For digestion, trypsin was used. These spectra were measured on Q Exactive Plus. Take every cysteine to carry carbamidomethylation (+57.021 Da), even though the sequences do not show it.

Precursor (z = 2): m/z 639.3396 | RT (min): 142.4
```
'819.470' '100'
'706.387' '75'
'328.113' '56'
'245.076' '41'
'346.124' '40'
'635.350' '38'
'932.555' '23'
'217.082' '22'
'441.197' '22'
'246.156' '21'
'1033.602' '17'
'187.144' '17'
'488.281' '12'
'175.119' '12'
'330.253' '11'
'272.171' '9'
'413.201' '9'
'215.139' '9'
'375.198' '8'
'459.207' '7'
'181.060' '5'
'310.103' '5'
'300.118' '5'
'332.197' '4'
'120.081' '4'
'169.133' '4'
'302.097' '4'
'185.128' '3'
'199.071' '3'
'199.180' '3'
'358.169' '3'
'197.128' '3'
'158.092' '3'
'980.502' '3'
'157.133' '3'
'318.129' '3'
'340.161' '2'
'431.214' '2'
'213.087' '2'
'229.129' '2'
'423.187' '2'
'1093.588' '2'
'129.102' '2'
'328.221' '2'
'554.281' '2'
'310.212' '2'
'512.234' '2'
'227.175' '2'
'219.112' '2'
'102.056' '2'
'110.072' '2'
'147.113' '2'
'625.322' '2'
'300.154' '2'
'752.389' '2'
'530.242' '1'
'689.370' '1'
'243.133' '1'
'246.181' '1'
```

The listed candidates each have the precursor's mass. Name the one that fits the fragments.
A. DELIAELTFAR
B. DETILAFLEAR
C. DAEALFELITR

Select B (DETILAFLEAR). Matched b and y ion counts: 4 for A, 12 for B and 1 for C.

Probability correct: 99%
Fragment assignments: 102.06 = immonium E, 120.08 = immonium F, 157.13 = int. LA-CO, 158.09 = y1-NH3, 175.12 = y1, 185.13 = int. LA, 187.14 = int. TI-CO, 197.13 = int. TI-H2O, 199.18 = int. IL-CO, 215.14 = int. TI, 217.08 = a2, 219.11 = int. AF, 227.18 = int. IL, 229.13 = y2-NH3, 243.13 = int. LE, 245.08 = b2, 246.16 = y2, 310.21 = int. TIL-H2O, 318.13 = a3, 328.11 = b3-H2O, 328.22 = int. TIL, 332.20 = int. LAF, 346.12 = b3, 358.17 = y3-NH3, 375.20 = y3, 431.21 = a4, 441.20 = b4-H2O, 459.21 = b4, 488.28 = y4, 554.28 = b5-H2O, 625.32 = b6-H2O, 635.35 = y5, 706.39 = y6, 819.47 = y7, 932.56 = y8, 1033.60 = y9